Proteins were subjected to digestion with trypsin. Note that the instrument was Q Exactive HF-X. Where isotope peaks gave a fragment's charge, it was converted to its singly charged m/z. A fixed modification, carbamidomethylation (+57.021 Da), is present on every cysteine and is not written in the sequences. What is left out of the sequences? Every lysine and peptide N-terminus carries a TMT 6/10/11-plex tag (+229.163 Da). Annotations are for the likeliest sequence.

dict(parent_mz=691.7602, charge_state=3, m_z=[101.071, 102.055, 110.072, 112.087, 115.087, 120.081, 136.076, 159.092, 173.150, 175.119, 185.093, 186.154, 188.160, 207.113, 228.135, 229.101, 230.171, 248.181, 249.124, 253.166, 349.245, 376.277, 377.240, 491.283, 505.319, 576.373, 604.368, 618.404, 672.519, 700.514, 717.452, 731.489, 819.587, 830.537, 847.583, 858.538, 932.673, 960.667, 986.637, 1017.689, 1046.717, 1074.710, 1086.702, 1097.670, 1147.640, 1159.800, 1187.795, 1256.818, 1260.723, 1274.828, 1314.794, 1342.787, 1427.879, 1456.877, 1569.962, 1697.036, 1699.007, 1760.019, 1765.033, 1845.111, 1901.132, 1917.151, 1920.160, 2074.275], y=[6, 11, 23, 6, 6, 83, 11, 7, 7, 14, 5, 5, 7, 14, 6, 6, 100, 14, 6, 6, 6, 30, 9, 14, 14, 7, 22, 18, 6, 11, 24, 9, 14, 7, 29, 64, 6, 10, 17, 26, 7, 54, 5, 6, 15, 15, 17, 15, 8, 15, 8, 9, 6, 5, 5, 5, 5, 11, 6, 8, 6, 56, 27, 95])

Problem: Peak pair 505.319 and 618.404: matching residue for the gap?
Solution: That is a gap of 113.085, so it matches leucine or isoleucine (L/I) (residue mass 113.084).

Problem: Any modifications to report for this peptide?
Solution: No, none to report.

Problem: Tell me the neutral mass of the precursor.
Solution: That works out to 2072.259 Da: (m/z − 1.00728) × 3.

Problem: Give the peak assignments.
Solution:
230.171,whole tag
120.081,F immonium
376.277,y1
717.452,b4
604.368,b3
618.404,y3
986.637,b6
491.283,b2
505.319,y2
102.055,E immonium
731.489,y4
377.240,b1
1342.787,b9
1314.794,a9
830.537,b5
576.373,a3
1097.670,b7-NH3
253.166,y2^2
101.071,Q immonium
349.245,a1
112.087,R-NH3 immonium
1697.036,y12

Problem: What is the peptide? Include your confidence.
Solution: FNLILRQPMILEK
Posterior probability: 0.99

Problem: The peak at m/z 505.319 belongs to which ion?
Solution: m/z 505.319 = y2; the last 2 residues (EK), charge 1+.

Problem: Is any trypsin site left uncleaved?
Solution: The number of missed sites is 1: after R6.